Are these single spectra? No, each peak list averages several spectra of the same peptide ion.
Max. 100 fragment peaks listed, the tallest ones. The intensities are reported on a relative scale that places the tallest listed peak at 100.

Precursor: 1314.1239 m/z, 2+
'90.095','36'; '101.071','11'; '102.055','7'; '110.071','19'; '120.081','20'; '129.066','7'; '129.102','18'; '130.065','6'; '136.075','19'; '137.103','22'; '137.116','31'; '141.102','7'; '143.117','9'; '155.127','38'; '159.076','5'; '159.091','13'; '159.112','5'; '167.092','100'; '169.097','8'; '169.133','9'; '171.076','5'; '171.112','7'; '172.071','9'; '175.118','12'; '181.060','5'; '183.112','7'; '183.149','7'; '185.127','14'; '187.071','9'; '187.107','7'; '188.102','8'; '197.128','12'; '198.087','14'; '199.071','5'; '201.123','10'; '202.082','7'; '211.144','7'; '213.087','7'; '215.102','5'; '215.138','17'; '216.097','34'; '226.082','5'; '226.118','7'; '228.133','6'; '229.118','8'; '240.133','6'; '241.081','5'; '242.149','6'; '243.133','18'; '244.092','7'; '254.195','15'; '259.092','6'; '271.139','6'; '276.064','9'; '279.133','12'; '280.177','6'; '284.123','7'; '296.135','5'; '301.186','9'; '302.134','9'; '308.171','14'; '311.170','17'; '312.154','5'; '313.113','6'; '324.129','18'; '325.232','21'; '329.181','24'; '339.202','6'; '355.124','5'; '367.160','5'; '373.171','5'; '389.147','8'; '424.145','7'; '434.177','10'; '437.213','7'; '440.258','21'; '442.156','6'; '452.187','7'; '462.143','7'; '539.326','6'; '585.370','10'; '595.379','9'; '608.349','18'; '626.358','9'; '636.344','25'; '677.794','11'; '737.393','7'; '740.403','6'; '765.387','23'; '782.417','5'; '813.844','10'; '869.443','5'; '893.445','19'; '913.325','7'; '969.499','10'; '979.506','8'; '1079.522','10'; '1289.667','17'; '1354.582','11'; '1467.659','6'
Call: NTLLH[Carbamidomethyl]EQWC[Carbamidomethyl]DLLE[Carbamidomethyl]ENSVDAVK, speculative; else NTLLH[Carbamidomethyl]EQWC[Carbamidomethyl]DLLEE[Carbamidomethyl]NSVDAVK, speculative; else NTLLH[Carbamidomethyl]EQWC[Carbamidomethyl]DLLEENSVD[Carbamidomethyl]AVK, speculative
Protein match: DNA-directed RNA polymerase subunit beta' (rpoC, P0A8T7) | Residues: 861-881
Annotation under the best match: 101.071 (Q immonium), 102.055 (E immonium), 110.071 (H immonium), 129.102 (y_1-H2O), 159.091 (W immonium), 188.102 (a_2), 198.087 (b_2-H2O), 199.071 (b_2-NH3), 216.097 (b_2), 284.123 (SVD-H2O internal), 301.186 (a_3), 302.134 (SVD internal), 311.170 (b_3-H2O), 312.154 (b_3-NH3), 329.181 (b_3), 373.171 (SVDA internal), 389.147 (C[Carbamidomethyl]DL internal), 434.177 (H[Carbamidomethyl]EQ-H2O internal), 437.213 (LH[Carbamidomethyl]E internal), 452.187 (H[Carbamidomethyl]EQ internal), 462.143 (WC[Carbamidomethyl]D internal), 608.349 (a_5), 636.344 (b_5), 677.794 (b_10 2+), 737.393 (a_6), 765.387 (b_6), 893.445 (b_7), 1079.522 (b_8), 1354.582 (b_10), 1467.659 (b_11)

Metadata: Derived from Escherichia coli. The technique used to fragment the peptides was HCD.